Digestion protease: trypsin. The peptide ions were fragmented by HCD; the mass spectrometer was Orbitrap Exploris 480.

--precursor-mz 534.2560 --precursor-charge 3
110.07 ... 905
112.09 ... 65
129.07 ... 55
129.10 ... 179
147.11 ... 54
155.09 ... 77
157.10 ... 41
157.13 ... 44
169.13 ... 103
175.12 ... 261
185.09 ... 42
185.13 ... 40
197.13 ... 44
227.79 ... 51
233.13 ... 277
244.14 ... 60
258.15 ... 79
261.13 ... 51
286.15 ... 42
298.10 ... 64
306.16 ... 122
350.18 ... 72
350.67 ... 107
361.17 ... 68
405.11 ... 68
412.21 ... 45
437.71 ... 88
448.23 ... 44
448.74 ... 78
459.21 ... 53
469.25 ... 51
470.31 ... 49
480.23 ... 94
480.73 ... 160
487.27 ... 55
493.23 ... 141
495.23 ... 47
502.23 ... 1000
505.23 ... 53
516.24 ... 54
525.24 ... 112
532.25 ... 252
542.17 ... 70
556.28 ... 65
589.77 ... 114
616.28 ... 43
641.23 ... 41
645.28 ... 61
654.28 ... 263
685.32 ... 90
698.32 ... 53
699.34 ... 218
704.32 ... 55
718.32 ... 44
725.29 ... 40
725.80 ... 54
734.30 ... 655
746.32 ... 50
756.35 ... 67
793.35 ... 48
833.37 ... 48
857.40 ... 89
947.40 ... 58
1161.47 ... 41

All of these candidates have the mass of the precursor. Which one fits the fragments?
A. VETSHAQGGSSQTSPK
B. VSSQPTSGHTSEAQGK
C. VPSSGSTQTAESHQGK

Option C.

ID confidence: confident, 99%
Annotation:
* 147.11 = y(1)
* 469.25 = y(4)
* 556.28 = y(5)
* 685.32 = y(6)
* 756.35 = y(7)
* 857.40 = y(8)
* 493.23 = y(9)++
* 197.13 = b(2)
* 616.28 = b(7)
* 129.10 = y(1)-H2O
* 169.13 = a(2)
* 110.07 = Imm-H